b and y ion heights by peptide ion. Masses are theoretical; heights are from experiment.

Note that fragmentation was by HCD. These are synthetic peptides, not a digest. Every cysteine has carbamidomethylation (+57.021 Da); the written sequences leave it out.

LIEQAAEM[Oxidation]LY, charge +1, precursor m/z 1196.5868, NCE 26
227.175 6 b2
295.165 5 y2
356.218 5 b3
484.277 13 b4
555.314 46 b5
571.243 13 y4
626.351 43 b6
713.317 21 y6
755.393 57 b7
841.376 15 y7
902.429 100 b8
970.419 14 y8
1015.513 59 b9
1083.503 1 y9

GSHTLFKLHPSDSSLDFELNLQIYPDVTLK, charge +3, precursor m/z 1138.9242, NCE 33
147.113 14 y1
260.197 10 y2
282.120 20 b3
361.245 30 y3
383.167 26 b4
460.313 28 y4
496.251 19 b5
575.340 7 y5
643.320 17 b6
660.838 4 b12^2
672.393 100 y6
704.354 3 b13^2
747.870 4 b14^2
771.415 8 b7
804.412 4 b15^2
835.456 65 y7
861.926 19 b16^2
884.499 14 b8
935.460 10 b17^2
948.540 32 y8
999.981 19 b18^2
1021.558 30 b9
1056.523 13 b19^2
1076.599 21 y9
1105.565 7 y19^2
1113.545 13 b20^2
1170.087 7 b21^2
1189.683 15 y10
1234.116 6 b22^2
1290.658 4 b23^2
1303.726 15 y11
1320.670 4 b12
1416.810 8 y12
1545.852 5 y13

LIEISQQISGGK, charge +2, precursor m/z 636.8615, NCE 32
147.113 37 y1
204.134 11 y2
227.175 96 b2
261.156 20 y3
348.188 52 y4
356.218 74 b3
461.272 23 y5
523.777 4 y10^2
589.330 22 y6
717.389 19 y7
804.421 100 y8
917.505 51 y9
1046.548 98 y10
1159.632 8 y11

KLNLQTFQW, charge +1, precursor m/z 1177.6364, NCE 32
333.156 14 y2
469.313 45 b4
597.372 70 b5
698.420 45 b6
845.488 91 b7
973.547 100 b8

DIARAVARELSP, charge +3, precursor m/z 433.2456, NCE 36
116.071 100 y1
203.103 13 y2
229.118 10 b2
427.254 20 b8^2
456.257 5 b4
491.775 34 b9^2
527.294 6 b5
535.309 39 y10^2
548.317 11 b10^2
591.833 9 b11^2
626.362 5 b6
672.367 6 y6
697.399 4 b7
771.436 3 y7
842.473 5 y8

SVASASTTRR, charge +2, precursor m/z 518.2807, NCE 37
175.119 74 y1
187.108 100 b2
258.145 26 b3
310.677 4 y5^2
331.220 3 y2
345.177 8 b4
346.196 6 y6^2
389.712 15 y7^2
425.230 57 y8^2
432.268 3 y3
474.765 18 y9^2
533.315 8 y4
620.347 18 y5
691.385 15 y6
778.417 23 y7
849.454 39 y8
861.442 15 b9

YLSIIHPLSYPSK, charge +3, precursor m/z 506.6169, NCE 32
147.113 11 y1
234.145 7 y2
277.155 18 b2
331.198 45 y3
364.187 2 b3
396.219 12 y7^2
464.748 36 y8^2
477.271 1 b4
494.261 7 y4
521.290 11 y9^2
577.832 6 y10^2
581.293 12 y5
621.348 68 y11^2
677.890 17 y12^2
694.377 9 y6
727.414 1 b6
791.430 100 y7
824.466 1 b7
928.489 24 y8
1024.583 2 b9
1041.573 9 y9

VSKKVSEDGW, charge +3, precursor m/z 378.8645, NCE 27
187.108 41 b2
205.097 100 y1
262.119 10 y2
271.687 3 b5^2
315.203 6 b3
377.146 3 y3
379.724 7 b7^2
437.237 23 b8^2
443.298 30 b4
465.748 34 b9^2
518.259 23 y9^2
542.366 7 b5
758.441 14 b7
820.384 6 y7